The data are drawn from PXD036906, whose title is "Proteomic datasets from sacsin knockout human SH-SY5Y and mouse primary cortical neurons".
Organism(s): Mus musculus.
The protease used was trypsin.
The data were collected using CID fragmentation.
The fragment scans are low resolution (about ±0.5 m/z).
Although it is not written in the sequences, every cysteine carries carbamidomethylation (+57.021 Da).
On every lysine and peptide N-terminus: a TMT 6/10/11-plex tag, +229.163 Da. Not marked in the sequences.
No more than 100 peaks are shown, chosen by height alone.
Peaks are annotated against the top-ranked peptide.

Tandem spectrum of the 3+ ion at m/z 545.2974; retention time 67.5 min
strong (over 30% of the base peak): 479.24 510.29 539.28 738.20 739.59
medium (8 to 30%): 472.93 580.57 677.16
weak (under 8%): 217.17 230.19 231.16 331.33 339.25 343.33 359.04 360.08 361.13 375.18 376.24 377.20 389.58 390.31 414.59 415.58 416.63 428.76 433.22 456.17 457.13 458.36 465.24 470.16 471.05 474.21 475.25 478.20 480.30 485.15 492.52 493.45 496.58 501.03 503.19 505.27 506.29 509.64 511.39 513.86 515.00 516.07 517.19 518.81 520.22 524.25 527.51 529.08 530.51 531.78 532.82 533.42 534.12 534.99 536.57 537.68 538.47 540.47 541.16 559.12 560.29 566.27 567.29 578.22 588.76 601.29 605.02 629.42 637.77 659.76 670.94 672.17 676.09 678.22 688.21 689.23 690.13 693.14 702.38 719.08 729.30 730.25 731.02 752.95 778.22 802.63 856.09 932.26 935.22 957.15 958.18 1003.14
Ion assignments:
339.25 y4++
389.58 y5++
428.76 b5++
433.22 y2
479.24 b6++
518.81 b7-H2O++
539.28 precursor-H2O+++
580.57 y3 or y8-NH3++
677.16 y4
678.22 y4 isotope
Shortlist:
1) LDTCHTPFGK	almost certain
Monoisotopic mass: 1632.8700 Da
Mass error: +0.3 ppm
Intensity explained: 37%
Source protein: DNA mismatch repair protein Msh6 (Msh6, P54276)
Location: 759-768
Residues the ladder does not order: L1-H5, P7-F8, G9-K10